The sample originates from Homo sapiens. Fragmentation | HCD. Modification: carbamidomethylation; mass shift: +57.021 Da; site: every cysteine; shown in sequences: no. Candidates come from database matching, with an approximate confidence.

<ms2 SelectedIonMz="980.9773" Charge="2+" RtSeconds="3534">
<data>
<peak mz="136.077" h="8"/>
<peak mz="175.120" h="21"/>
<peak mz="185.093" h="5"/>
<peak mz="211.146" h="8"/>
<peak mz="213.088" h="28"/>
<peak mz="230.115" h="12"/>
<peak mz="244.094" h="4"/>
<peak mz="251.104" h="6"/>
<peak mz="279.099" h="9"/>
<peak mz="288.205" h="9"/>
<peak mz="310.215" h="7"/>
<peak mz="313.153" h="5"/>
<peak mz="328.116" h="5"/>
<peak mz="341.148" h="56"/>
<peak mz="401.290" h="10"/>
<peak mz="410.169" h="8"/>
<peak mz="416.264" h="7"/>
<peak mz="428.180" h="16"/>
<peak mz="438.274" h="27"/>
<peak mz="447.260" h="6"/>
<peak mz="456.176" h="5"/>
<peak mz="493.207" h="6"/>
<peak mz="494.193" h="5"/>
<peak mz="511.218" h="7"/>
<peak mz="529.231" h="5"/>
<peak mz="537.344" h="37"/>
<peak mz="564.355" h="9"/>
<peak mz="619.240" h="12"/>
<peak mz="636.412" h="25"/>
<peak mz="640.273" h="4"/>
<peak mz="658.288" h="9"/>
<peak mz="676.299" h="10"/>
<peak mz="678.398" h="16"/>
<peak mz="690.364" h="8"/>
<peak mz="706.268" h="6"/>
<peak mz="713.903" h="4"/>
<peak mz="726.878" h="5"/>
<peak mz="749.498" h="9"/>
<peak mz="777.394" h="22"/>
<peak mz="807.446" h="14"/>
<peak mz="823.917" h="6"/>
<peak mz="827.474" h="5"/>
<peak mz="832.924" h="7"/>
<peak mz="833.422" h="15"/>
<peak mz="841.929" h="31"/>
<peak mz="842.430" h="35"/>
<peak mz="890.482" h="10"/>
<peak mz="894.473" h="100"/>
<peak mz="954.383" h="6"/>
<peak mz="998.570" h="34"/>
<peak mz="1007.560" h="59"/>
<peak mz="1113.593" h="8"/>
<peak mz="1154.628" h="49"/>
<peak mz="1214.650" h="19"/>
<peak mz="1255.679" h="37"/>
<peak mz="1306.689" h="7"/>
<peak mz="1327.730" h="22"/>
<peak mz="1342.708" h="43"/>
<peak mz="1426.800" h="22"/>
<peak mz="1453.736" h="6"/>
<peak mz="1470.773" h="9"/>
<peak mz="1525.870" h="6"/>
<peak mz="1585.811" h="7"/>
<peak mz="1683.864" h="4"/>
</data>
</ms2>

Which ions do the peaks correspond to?
175.120 [y1]; 288.205 [y2]; 401.290 [y3]; 564.355 [y4]; 678.398 [y5]; 807.446 [y6]; 894.473 [y7]; 1007.560 [y8]; 1154.628 [y9]; 1255.679 [y10]; 1342.708 [y11]; 1470.773 [y12]; 841.929 [y14²⁺]; 279.099 [b2]; 619.240 [b5]; 706.268 [b6]; 954.383 [b8]; 1453.736 [y12-NH3]; 726.878 [y12-H2O²⁺]; 832.924 [y14-H2O²⁺]; 833.422 [y14-NH3²⁺]; 251.104 [a2]; 185.093 [int DP-CO]; 213.088 [int DP]; 244.094 [int DQ]; 328.116 [int DPD]; 341.148 [int PDQ]; 428.180 [int PDQS]; 456.176 [int DPDQ]; 494.193 [int SENY]; 529.231 [int PDQST]; 676.299 [int PDQSTF]; 136.077 [Imm-Y]; 842.430 [y14²⁺ M+1]

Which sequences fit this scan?
* YDPDQSTFISENYLIR: 99%

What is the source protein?
Dedicator of cytokinesis protein 5 (DOCK5, Q9H7D0), residues 246 to 261.